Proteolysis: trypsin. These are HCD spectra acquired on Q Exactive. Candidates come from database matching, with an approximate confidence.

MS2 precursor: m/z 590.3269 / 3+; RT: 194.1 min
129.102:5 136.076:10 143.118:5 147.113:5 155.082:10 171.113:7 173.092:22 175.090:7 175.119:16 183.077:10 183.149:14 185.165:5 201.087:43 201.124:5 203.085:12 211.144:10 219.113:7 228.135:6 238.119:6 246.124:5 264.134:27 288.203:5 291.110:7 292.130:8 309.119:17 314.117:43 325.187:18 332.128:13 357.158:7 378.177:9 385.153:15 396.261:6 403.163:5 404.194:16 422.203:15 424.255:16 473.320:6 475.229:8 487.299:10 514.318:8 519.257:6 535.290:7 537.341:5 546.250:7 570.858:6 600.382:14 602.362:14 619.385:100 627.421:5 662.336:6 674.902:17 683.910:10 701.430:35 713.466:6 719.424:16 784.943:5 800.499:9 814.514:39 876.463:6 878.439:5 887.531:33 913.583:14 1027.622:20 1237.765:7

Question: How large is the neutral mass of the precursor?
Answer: Neutral mass: 1767.959 Da; formula: (m/z − 1.00728) × 3.

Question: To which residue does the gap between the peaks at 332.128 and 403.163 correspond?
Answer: The gap is 71.035, which matches alanine (A), residue mass 71.037.

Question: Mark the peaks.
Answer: 143.12 int(AV-28) | 171.11 int(AV) | 173.09 a_2 | 175.09 int(AM-28) | 175.12 y_1 | 183.08 b_2-18 | 183.15 int(PL-28) | 201.09 b_2 | 203.09 int(AM) | 211.14 int(PL) | 228.14 int(LN) | 314.12 b_3-18 | 325.19 int(PLN) | 332.13 b_3 | 385.15 b_4-18 | 403.16 b_4 | 424.26 int(PLNV) | 473.32 y_4 | 514.32 y_9^2 | 537.34 int(PLNVI) | 570.86 y_10^2 | 602.36 y_5 | 619.39 y_11^2 | 674.90 y_12-18^2 | 683.91 y_12^2 | 701.43 y_6 | 719.42 y_13^2 | 784.94 y_14^2 | 814.51 y_7 | 913.58 y_8 | 1027.62 y_9 | 1237.77 y_11

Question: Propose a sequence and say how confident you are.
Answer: EAMAEPLNVIVEAVKR
Certainty: 99%

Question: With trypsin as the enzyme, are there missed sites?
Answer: Cleavage did not occur after K15; the total is 1.

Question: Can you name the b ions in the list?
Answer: b2, b3 and b4.